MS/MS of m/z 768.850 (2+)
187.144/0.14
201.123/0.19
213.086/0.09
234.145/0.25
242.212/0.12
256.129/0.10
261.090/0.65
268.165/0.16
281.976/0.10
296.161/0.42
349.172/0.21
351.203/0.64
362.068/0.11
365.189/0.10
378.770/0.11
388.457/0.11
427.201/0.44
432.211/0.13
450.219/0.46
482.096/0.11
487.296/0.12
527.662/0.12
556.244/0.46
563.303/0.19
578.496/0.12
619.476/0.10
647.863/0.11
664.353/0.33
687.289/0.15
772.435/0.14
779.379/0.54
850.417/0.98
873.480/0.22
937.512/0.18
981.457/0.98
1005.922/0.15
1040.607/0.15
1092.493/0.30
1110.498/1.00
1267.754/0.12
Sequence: (pyro)-QALMEMADTLTDSK
Confidence in the match: 0.99
PTMs: cyclisation to pyroglutamate on the N-terminus; Elemental formula: C63H105N15O25S2; Intensity explained: 69%; Species: Saccharomyces cerevisiae
Ion assignments: 234.145 (y2), 261.090 (internal ME), 268.165 (a3), 296.161 (b3), 349.172 (y3), 427.201 (b4), 432.211 (y4-H2O), 450.219 (y4), 556.244 (b5), 563.303 (y5), 664.353 (y6), 687.289 (b6), 779.379 (y7), 850.417 (y8), 981.457 (y9), 1092.493 (y10-H2O), 1110.498 (y10)

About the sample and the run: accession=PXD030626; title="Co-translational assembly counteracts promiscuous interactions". This sample is of Saccharomyces cerevisiae origin. Sample conditions: material: affinity pull-down eluate. The digesting enzyme was trypsin. Analysis was carried out on Orbitrap Fusion Lumos. Fragment peaks have been charge-reduced to 1+ wherever their charge could be determined.